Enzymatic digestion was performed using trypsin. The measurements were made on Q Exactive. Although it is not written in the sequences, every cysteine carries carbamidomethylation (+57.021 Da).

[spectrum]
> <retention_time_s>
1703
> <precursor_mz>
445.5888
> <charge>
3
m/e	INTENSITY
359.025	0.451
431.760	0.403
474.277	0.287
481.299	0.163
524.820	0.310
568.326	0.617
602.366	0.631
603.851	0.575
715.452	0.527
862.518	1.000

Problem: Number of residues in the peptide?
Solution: 13 residues.

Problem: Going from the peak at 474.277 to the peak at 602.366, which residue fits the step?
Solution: A difference of 128.089 is observed; it matches lysine (K), residue mass 128.095.

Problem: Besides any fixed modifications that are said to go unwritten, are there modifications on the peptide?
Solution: No, none.

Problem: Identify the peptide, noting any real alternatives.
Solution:
* GAASSVFIKEAVR [very high]

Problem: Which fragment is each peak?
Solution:
431.760: y7++
474.277: y4+
481.299: y8++
524.820: y9++
568.326: y10++
602.366: y5+
603.851: y11++
715.452: y6+
862.518: y7+

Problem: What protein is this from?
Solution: 2-C-methyl-D-erythritol 2,4-cyclodiphosphate synthase, chloroplastic (ISPF, Q9CAK8), residues 144 to 156; it is shared, with other genes numbering 2.

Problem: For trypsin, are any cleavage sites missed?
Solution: 1, after K9.